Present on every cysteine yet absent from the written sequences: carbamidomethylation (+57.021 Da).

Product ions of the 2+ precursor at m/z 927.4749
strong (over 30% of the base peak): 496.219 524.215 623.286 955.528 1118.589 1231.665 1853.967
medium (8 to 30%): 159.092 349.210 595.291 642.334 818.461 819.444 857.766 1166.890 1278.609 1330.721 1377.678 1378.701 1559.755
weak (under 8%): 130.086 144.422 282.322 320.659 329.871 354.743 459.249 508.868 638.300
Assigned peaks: 349.210 (y3), 818.461 (y7), 955.528 (y8), 1118.589 (y9), 1231.665 (y10), 1330.721 (y11), 524.215 (b4), 623.286 (b5), 1278.609 (b10), 1377.678 (b11), 130.086 (y1-NH3), 459.249 (y4-H2O), 496.219 (a4), 595.291 (a5), 159.092 (imm W)
Leading candidate: (pyro)-QPEWVIYHELVQTTK (confident, 99%)
Calculated monoisotopic mass: 1852.9359 Da
Explained intensity: 68%
Bond coverage: 8 of 14
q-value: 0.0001
Order not shown by the fragments: Q1-W4, E9-L10, T13-K15

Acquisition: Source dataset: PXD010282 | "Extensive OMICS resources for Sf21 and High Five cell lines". Species in the dataset: Spodoptera frugiperda and Trichoplusia ni. Experimental condition: strain: High Five; material: cells; extract: tryptic peptides, high pH reversed-phase prefractionated; method: MaxQuant Andromeda peak list, HCD FTMS. enzyme=trypsin. Fragment m/z values are singly charged equivalents where a charge could be assigned, and as recorded otherwise.